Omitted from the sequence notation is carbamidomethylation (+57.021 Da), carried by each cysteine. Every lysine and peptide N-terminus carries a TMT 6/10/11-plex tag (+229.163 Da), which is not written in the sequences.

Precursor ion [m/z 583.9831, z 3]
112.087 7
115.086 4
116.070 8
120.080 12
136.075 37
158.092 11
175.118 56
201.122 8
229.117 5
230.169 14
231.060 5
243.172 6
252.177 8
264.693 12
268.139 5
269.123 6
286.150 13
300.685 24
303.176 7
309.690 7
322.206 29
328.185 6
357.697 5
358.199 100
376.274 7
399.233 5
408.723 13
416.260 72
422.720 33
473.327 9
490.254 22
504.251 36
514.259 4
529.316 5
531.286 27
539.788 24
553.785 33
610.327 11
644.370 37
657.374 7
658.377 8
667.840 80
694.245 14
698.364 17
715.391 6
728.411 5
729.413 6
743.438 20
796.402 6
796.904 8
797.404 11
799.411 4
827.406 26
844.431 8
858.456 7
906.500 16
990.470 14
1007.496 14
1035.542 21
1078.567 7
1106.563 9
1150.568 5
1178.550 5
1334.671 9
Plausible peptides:
1. VRDDEYVIDIQR (prob. 99%)
Modified residues: only the fixed ones
Formula: C73[13C]4H125N20[15N]O25
Theoretical neutral mass: 1748.9260 Da
Matched intensity: 76%
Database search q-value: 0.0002
Protein: non-specific serine/threonine protein kinase (CHLRE_04g211600v5, A0A2K3DU06)
Taxon: Chlamydomonas reinhardtii
Observed mass: 1748.927 Da
Labelled peaks: imm. R-NH3 at 112.087 | imm. Y at 136.075 | y1-NH3+ at 158.092 | y1+ at 175.118 | int(ID-CO) at 201.122 | int(ID) at 229.117 | cleaved tag at 230.169 | int(DD) at 231.060 | b2++ at 243.172 | y2-NH3+ at 286.150 | b3++ at 300.685 | y2+ at 303.176 | int(VID) at 328.185 | b4++ at 358.199 | y3-NH3+ at 399.233 | y3+ at 416.260 | b5++ at 422.720 | b6++ at 504.251 | y4-NH3+ at 514.259 | y4+ at 531.286 | b7++ at 553.785 | b8++ at 610.327 | y5+ at 644.370 | b9++ at 667.840 | b4-NH3+ at 698.364 | b4+ at 715.391 | y6+ at 743.438 | b5-NH3+ at 827.406 | b5+ at 844.431 | y7+ at 906.500 | b6-NH3+ at 990.470 | b6+ at 1007.496 | y8+ at 1035.542 | a7+ at 1078.567 | b7+ at 1106.563 | y9+ at 1150.568 | b9+ at 1334.671

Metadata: Origin (species): Chlamydomonas reinhardtii. Sample details: method: TMT 6-plex, Q Exactive Plus. The enzyme used for digestion was trypsin. Fragmentation used: HCD.